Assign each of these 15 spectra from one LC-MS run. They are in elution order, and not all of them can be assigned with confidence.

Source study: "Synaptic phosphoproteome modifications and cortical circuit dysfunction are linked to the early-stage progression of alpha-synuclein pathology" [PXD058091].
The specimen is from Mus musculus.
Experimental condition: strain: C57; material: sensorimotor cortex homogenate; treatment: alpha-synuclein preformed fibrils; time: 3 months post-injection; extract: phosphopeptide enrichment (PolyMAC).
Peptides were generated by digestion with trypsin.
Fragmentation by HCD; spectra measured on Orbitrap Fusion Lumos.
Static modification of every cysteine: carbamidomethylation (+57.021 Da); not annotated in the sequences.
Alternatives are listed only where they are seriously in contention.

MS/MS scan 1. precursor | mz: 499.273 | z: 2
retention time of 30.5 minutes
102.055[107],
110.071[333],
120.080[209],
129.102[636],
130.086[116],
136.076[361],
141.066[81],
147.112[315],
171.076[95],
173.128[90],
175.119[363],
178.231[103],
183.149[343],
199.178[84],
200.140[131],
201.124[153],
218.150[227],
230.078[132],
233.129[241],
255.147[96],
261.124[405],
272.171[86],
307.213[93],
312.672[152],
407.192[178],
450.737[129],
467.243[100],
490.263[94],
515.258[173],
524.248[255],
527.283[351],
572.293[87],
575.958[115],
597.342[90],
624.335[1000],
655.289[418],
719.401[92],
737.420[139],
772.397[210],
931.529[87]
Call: YPIPPPDAK - 0.95
Molecular formula: C48H72N10O13
Intensity explained: 53%
Fragment annotation: 147.11 (y1) | 218.15 (y2) | 527.28 (y5) | 624.34 (y6) | 312.67 (y6++) | 737.42 (y7) | 261.12 (b2) | 129.10 (y1-H2O) | 130.09 (y1-NH3) | 200.14 (y2-H2O) | 201.12 (y2-NH3) | 233.13 (a2) | 490.26 (prec-H2O++) | 407.19 (int. PPPD) | 136.08 (immonium Y)

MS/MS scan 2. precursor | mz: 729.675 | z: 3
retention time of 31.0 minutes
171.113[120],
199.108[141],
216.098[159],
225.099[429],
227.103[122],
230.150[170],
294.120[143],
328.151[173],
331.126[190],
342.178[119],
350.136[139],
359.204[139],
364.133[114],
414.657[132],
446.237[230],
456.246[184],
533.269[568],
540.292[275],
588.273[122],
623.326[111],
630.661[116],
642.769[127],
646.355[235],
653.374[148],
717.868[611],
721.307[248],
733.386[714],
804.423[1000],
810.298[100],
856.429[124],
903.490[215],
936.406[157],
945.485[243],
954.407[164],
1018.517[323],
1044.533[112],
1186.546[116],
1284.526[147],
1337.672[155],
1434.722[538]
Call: RQSS[+79.9663]VTSQSQDVASLSSPSR - 0.50; else RQS[+79.9663]SVTSQSQDVASLSSPSR - 0.45
Same sequence; the site is what is uncertain.
Protein match: Calcium-transporting ATPase (Atp2b2, S4R1C4)
Taxon: Mus musculus
Fragment annotation (first sequence): 359.20 (y3) | 446.24 (y4) | 533.27 (y5) | 646.36 (y6) | 733.39 (y7) | 804.42 (y8) | 903.49 (y9) | 1018.52 (y10) | 954.41 (b8) | 1284.53 (b11) | 642.77 (b11++) | 342.18 (y3-NH3) | 540.29 (b5-H3PO4) | 721.31 (b6-H2O) | 856.43 (b8-H3PO4) | 1186.55 (b11-H3PO4) | 171.11 (int. VA) | 216.10 (int. QS) | 331.13 (int. SQD)

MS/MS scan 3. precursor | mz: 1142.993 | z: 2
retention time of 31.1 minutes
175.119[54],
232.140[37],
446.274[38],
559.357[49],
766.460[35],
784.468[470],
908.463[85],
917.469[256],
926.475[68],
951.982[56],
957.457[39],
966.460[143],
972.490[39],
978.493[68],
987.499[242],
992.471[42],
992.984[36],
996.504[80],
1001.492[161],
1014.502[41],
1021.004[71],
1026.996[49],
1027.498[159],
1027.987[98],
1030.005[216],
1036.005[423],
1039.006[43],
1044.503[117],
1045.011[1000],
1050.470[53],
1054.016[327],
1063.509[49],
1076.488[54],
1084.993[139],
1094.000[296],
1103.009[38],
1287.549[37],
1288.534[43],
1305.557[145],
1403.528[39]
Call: DAS[+79.9663]PGRGSHSQSSS[+79.9663]PGALTLGR - 0.80
Fragment annotation: 175.12 (y1) | 232.14 (y2) | 446.27 (y4) | 559.36 (y5) | 784.47 (y8) | 966.46 (y19++) | 766.46 (y8-H2O) | 917.47 (y19-H3PO4++) | 957.46 (y19-H2O++) | 1403.53 (b14-H3PO4) | 1094.00 (prec-H3PO4++)

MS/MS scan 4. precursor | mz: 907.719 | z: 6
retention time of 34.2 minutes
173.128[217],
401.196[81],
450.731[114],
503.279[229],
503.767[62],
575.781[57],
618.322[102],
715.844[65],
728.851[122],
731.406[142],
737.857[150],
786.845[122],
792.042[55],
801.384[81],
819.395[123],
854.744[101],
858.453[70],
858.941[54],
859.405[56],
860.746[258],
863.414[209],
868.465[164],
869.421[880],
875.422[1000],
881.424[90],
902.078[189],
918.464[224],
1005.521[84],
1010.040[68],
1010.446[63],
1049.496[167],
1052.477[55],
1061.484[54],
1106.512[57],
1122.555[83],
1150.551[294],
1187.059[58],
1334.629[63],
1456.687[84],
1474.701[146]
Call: no peptide assigned

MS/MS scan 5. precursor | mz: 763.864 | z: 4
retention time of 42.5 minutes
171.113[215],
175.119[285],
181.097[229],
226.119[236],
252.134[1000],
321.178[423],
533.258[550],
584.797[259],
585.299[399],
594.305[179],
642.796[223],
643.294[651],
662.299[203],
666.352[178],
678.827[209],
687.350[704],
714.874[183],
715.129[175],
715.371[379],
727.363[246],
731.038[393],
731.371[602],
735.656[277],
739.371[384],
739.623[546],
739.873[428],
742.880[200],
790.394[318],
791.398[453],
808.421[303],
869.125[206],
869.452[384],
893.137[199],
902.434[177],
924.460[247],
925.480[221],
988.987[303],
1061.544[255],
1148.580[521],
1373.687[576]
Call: T[+79.9663]PALS[+79.9663]PQRPLTTQQPQSGTLKEPDSSK - 0.75; else T[+79.9663]PALSPQRPLT[+79.9663]TQQPQSGTLKEPDSSK - 0.05; else T[+79.9663]PALSPQRPLTT[+79.9663]QQPQSGTLKEPDSSK - 0.05
Same sequence; the site is what is uncertain.
Protein match: Synapsin-2 (Syn2, Q64332)
Taxon: Mus musculus
Fragment annotation (first sequence): 321.18 (y3) | 533.26 (y5) | 662.30 (y6) | 790.39 (y7) | 1061.54 (y10) | 1148.58 (y11) | 1373.69 (y13) | 687.35 (y13++) | 808.42 (y22+++) | 678.83 (y13-NH3++) | 181.10 (b2-H3PO4) | 252.13 (b3-H3PO4) | 727.36 (b13-H3PO4++) | 791.40 (b14-H3PO4++) | 739.37 (prec-H3PO4++++) | 226.12 (int. PQ) | 739.62 (prec-H3PO4++++ 13C) | 739.87 (prec-H3PO4++++ 13C2)

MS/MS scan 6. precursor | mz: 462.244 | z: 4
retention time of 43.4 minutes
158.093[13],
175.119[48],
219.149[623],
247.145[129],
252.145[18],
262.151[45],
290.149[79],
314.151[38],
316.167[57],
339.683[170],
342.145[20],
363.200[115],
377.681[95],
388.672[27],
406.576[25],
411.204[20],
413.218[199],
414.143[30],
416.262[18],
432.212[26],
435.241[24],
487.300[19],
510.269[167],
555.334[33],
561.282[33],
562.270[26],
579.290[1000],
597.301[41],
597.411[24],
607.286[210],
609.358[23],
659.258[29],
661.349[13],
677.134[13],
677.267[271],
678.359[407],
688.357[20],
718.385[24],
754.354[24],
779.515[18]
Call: unassigned

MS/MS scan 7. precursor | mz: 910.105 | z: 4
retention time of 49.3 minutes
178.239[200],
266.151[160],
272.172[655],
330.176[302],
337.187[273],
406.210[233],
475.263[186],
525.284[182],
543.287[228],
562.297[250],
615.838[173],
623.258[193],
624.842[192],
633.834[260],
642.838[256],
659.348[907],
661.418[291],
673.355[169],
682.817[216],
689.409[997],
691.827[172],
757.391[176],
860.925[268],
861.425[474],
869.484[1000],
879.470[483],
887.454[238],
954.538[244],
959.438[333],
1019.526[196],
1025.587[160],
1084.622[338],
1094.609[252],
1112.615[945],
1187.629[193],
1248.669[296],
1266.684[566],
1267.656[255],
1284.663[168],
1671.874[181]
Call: not identified

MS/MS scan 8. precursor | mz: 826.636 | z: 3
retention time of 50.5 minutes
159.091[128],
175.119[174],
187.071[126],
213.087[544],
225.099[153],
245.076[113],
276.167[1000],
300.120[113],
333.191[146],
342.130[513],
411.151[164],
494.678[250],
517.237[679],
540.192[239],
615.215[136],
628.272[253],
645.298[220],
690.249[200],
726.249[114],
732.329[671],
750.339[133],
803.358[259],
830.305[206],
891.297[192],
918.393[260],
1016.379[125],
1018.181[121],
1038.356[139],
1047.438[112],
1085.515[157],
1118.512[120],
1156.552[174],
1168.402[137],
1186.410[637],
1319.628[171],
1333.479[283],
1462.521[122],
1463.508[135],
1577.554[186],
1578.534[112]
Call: [-17.0265]-QSPDEFCHSDFEDASQGS[+79.9663]DTR - 0.99
Molecular formula: C97H137N28O45PS
Intensity explained: 74%
Protein match: BTB/POZ domain-containing protein KCTD16 (Kctd16, Q5DTY9)
Taxon: Mus musculus
Fragment annotation: 175.12 (y1) | 276.17 (y2) | 615.22 (y5) | 830.31 (y7) | 411.15 (b4) | 540.19 (b5) | 1186.41 (b10) | 1333.48 (b11) | 1462.52 (b12) | 1577.55 (b13) | 517.24 (y5-H3PO4) | 645.30 (y6-H3PO4) | 726.25 (y6-NH3) | 732.33 (y7-H3PO4) | 803.36 (y8-H3PO4) | 918.39 (y9-H3PO4) | 1047.44 (y10-H3PO4) | 1168.40 (b10-H2O) | 187.07 (int. DA) | 213.09 (int. PD) | 225.10 (int. HS) | 245.08 (int. DE) | 300.12 (int. SPD) | 342.13 (int. PDE)

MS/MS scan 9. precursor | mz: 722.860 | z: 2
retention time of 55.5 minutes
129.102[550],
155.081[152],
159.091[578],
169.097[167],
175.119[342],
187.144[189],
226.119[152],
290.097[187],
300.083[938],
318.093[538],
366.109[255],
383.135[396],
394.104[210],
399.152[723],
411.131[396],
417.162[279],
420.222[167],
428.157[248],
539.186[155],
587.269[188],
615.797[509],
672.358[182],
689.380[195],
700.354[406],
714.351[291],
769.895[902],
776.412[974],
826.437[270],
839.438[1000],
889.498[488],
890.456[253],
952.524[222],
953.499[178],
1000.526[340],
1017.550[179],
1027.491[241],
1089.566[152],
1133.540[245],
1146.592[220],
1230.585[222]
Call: TLPGWNTDISNAR - 0.55
Fragment annotation: 175.12 (y1) | 1133.54 (y10) | 1230.59 (y11) | 615.80 (y11++) | 187.14 (a2) | 714.35 (prec-NH3++) | 159.09 (immonium W)

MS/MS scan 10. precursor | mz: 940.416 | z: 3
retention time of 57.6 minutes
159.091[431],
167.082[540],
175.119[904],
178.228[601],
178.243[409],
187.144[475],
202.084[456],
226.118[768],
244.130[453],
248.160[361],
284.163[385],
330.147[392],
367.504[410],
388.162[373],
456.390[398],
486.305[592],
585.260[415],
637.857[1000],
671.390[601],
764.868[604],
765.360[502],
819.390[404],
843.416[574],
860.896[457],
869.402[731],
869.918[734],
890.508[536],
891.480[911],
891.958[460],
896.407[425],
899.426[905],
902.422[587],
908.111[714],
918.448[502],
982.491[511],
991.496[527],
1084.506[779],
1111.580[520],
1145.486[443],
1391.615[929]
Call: unknown

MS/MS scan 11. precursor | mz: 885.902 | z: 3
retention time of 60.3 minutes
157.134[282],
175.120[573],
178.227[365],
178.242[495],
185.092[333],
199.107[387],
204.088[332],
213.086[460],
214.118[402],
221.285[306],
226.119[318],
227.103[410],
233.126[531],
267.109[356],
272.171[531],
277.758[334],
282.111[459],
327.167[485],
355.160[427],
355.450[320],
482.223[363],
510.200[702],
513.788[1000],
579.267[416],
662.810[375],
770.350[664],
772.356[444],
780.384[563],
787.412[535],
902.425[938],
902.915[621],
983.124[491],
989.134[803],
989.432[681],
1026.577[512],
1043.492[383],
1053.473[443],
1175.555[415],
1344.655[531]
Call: unassigned

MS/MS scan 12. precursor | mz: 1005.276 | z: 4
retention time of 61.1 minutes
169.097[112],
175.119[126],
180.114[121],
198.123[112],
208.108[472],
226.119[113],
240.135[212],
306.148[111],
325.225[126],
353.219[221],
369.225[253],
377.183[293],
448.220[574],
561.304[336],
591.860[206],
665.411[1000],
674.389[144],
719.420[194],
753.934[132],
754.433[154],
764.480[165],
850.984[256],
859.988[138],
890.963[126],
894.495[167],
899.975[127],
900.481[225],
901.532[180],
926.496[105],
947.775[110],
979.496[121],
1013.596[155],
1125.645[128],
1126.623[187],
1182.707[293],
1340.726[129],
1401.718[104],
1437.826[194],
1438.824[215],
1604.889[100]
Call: QPPAALIKPASS[+79.9663]PPSQSASPVKPPS[+79.9663]PGTPALHVPAKPPR - 0.40; else QPPAALIKPASSPPSQSAS[+79.9663]PVKPPS[+79.9663]PGTPALHVPAKPPR - 0.25; else QPPAALIKPAS[+79.9663]SPPSQSASPVKPPS[+79.9663]PGTPALHVPAKPPR - 0.10; else QPPAALIKPASSPPSQS[+79.9663]ASPVKPPS[+79.9663]PGTPALHVPAKPPR - 0.05
Same sequence; the site is what is uncertain.
Fragment annotation (first sequence): 175.12 (y1) | 369.23 (y3) | 665.41 (y6) | 764.48 (y7) | 901.53 (y8) | 1182.71 (y11) | 591.86 (y11++) | 1437.83 (y14) | 719.42 (y14++) | 899.98 (y17++) | 926.50 (y27+++) | 226.12 (b2) | 753.93 (y15-H3PO4++) | 850.98 (y17-H3PO4++) | 890.96 (y17-H2O++) | 208.11 (b2-H2O) | 306.15 (b3-NH3) | 377.18 (b4-NH3) | 448.22 (b5-NH3) | 561.30 (b6-NH3) | 674.39 (b7-NH3) | 198.12 (a2) | 169.10 (int. PA) | 240.14 (int. PAA) | 325.23 (int. PVK) | 353.22 (int. PAAL) | 754.43 (y15-H3PO4++ 13C) | 900.48 (y17++ 13C) | 1438.82 (y14 13C)

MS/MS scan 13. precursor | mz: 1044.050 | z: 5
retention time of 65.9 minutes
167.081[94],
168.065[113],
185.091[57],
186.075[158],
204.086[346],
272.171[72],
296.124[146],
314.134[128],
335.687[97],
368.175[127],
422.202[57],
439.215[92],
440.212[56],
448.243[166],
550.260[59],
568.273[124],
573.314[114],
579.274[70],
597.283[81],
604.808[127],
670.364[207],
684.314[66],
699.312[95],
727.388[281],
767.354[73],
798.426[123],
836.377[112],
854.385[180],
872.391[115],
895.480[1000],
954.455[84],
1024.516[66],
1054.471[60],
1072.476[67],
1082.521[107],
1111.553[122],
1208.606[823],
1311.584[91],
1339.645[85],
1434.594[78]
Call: none found

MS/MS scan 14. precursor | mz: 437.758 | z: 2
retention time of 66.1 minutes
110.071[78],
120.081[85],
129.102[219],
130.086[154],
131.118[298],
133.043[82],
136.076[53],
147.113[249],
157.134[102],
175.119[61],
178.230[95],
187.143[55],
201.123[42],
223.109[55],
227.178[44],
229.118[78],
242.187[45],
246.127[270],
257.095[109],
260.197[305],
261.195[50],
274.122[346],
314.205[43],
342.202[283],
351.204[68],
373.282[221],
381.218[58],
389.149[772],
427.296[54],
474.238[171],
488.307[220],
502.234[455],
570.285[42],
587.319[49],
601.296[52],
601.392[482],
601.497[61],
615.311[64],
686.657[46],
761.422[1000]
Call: ICLDILK - 0.90
Molecular formula: C39H71N9O11S
Intensity explained: 78%
Fragment annotation: 147.11 (y1) | 260.20 (y2) | 373.28 (y3) | 488.31 (y4) | 601.39 (y5) | 761.42 (y6) | 381.22 (y6++) | 274.12 (b2) | 502.23 (b4) | 129.10 (y1-H2O) | 130.09 (y1-NH3) | 242.19 (y2-H2O) | 246.13 (a2) | 474.24 (a4) | 201.12 (int. LD-CO) | 227.18 (int. IL) | 229.12 (int. LD) | 342.20 (int. LDI) | 389.15 (int. CLD) | 133.04 (immonium C(cam))

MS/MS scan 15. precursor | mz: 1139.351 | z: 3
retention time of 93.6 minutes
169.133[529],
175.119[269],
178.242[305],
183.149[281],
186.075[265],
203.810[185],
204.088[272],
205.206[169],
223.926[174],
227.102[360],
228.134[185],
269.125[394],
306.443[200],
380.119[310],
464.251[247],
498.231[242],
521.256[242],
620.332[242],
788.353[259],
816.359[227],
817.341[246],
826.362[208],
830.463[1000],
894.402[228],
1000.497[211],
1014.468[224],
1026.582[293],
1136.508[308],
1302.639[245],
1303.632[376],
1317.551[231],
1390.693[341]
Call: no peptide assigned